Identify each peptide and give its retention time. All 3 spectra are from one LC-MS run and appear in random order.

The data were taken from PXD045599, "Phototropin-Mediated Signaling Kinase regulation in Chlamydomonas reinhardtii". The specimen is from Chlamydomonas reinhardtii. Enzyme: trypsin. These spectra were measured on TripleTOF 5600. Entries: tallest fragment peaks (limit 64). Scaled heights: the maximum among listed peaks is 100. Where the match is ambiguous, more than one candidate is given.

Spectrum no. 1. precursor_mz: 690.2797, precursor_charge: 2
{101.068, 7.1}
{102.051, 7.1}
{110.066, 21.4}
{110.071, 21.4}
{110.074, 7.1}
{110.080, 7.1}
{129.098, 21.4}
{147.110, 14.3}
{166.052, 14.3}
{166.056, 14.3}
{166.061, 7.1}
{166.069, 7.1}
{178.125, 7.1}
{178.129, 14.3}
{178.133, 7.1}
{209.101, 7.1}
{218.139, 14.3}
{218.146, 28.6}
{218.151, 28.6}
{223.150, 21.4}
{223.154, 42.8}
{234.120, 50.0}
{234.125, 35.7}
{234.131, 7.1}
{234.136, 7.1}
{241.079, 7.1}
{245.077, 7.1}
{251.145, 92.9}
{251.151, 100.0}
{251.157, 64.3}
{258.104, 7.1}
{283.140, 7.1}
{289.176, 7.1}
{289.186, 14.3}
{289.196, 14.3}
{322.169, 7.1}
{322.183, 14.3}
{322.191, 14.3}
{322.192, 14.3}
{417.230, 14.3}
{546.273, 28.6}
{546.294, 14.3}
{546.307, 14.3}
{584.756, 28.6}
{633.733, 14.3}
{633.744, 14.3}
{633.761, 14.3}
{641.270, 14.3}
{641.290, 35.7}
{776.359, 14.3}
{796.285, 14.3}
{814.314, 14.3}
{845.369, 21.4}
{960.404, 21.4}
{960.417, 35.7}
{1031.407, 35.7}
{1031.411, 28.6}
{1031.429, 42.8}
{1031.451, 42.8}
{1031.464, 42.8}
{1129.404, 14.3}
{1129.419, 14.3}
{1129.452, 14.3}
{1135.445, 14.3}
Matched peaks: 218.15 (y2), 289.19 (y3), 546.29 (y5), 1129.40 (y10), 633.73 (y11²⁺), 251.15 (b2), 322.19 (b3), 845.37 (y8-H3PO4), 960.40 (y9-H3PO4), 1031.43 (y10-H3PO4), 584.76 (y11-H3PO4²⁺), 1135.45 (b11-H3PO4), 223.15 (a2), 641.29 (p-H3PO4²⁺), 110.07 (imm H)
Best candidate: LHADS[Phospho]DDEQAAK
Conf.: confident
Eluted at 30.3 min

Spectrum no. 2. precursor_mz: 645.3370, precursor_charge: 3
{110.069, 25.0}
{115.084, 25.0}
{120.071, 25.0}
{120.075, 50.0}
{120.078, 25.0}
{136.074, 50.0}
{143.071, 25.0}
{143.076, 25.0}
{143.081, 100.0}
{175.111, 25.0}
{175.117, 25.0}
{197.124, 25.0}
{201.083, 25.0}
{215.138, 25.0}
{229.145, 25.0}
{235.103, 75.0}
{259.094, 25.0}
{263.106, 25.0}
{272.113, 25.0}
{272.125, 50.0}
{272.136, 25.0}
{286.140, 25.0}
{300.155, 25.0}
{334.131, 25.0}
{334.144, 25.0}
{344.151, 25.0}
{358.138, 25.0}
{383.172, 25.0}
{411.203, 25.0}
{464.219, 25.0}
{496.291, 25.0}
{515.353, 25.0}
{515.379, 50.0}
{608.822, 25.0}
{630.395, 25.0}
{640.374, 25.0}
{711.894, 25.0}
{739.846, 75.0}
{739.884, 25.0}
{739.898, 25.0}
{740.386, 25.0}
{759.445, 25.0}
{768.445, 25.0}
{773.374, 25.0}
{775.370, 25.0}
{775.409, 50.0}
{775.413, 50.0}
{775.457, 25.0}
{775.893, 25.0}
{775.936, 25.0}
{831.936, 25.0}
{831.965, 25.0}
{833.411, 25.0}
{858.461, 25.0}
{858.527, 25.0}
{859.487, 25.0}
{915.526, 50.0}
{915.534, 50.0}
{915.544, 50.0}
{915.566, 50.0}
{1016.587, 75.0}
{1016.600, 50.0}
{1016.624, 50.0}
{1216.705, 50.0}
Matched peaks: 175.12 (y1), 630.40 (y5), 759.45 (y6), 915.53 (y8), 1016.59 (y9), 608.82 (y11²⁺), 739.88 (y13²⁺), 775.41 (y14²⁺), 831.94 (y15²⁺), 143.08 (b2), 272.13 (b3), 115.08 (a2), 286.14 (internal-GVE), 300.16 (internal-LAD), 120.08 (imm F), 740.39 (y13²⁺ iso1)
Best candidate: AAELADFEATGVEDVIKR
Conf.: confident
Eluted at 76.0 min

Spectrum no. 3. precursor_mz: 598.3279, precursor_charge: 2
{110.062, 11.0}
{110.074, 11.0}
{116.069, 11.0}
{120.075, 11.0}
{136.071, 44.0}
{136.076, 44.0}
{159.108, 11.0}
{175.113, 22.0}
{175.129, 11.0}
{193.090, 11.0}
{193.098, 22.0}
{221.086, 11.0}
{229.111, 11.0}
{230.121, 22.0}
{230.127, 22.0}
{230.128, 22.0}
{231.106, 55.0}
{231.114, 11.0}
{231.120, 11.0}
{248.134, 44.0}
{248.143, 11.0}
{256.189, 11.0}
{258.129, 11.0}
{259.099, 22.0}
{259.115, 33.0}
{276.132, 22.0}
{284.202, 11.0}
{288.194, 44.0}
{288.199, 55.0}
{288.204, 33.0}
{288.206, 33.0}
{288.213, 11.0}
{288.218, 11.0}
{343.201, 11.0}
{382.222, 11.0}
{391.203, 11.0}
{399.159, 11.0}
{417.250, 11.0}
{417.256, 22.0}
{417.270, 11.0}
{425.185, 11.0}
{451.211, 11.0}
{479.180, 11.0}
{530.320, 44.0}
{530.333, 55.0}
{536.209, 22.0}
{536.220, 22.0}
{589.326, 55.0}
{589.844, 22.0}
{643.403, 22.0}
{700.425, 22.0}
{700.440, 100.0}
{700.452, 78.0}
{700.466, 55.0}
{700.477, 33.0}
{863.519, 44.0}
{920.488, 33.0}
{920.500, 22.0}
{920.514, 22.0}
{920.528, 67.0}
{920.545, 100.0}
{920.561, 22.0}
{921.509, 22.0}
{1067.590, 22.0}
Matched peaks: 288.20 (y2), 417.25 (y3), 530.33 (y4), 643.40 (y5), 700.44 (y6), 920.51 (y8), 1067.59 (y9), 276.13 (b2), 536.21 (b5-NH3), 248.14 (a2), 589.33 (p-H2O²⁺), 425.19 (internal-FGYG), 136.08 (imm Y)
Best candidate: QFGYGLIELR
Conf.: confident
Eluted at 80.6 min